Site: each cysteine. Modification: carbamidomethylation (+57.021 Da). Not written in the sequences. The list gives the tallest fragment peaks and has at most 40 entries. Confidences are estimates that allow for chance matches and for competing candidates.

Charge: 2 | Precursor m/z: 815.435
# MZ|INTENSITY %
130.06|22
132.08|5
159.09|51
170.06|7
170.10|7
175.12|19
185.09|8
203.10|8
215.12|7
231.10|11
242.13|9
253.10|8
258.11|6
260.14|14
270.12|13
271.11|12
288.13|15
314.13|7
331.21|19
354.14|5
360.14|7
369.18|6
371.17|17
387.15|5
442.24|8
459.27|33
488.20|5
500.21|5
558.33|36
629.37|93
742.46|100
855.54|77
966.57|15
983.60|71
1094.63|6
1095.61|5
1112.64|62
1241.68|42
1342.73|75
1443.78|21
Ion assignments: 175.12 [y1 +R], 331.21 [y3 +GV], 459.27 [y4 +Q], 558.33 [y5 +V], 629.37 [y6 +A], 742.46 [y7 +L], 855.54 [y8 +L], 983.60 [y9 +Q], 1112.64 [y10 +E], 1241.68 [y11 +E], 1342.73 [y12 +T], 1443.78 [y13 +T], 288.13 [b2 +WT], 442.24 [y4-NH3], 966.57 [y9-NH3], 1094.63 [y10-H2O], 1095.61 [y10-NH3], 270.12 [b2-H2O], 371.17 [b3-H2O], 500.21 [b4-H2O], 260.14 [a2], 185.09 [TT-H2O internal], 203.10 [TT internal], 231.10 [TE internal], 258.11 [EQ internal], 360.14 [TEE internal], 387.15 [EEQ internal], 488.20 [TEEQ internal], 159.09 [imm W]
Assignment: WTTEEQLLAVQGVR
Match probability: 99%
Modifications: none
Calculated monoisotopic mass: 1628.8522 Da
Matched intensity: 90%
Cleavages seen: 12 of 13
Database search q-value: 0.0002

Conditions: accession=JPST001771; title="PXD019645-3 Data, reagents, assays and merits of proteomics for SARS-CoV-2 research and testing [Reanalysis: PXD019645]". The sample: material: cells. Proteolysis: trypsin. Acquired on Orbitrap Fusion Lumos.